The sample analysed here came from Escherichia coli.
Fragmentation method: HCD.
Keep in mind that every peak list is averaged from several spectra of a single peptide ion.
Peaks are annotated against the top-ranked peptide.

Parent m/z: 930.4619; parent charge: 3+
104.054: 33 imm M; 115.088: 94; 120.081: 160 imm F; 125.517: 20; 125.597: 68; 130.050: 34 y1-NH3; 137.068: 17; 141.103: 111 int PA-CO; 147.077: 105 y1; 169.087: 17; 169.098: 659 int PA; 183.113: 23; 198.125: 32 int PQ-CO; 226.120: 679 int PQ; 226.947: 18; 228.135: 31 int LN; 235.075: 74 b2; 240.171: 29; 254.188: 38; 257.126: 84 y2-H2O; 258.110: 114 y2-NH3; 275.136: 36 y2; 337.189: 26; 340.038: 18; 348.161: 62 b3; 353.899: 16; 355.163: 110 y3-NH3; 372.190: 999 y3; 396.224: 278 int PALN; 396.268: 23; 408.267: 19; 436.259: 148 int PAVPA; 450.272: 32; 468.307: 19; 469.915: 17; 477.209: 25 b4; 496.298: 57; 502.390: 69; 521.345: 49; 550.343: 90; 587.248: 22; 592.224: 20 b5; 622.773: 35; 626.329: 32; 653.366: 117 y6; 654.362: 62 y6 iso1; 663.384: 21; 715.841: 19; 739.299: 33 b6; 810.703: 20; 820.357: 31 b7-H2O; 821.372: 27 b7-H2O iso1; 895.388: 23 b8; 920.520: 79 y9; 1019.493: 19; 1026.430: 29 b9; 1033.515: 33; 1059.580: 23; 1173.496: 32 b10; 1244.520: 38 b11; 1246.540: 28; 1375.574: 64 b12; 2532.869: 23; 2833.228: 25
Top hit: M(ox)SLEDFVGMFAMPALNVPAVPAIPQQ (high, 99%)
Modifications: oxidation on M1
Formula: C126H197N29O36S3
Share of listed intensity explained: 80%
From protein: Protein YdgA (ydgA, P77804)
Protein's organism: Escherichia coli
Residues the ladder does not order: M1-S2, V7-G8, P13-V17, P18-V20, P21-I23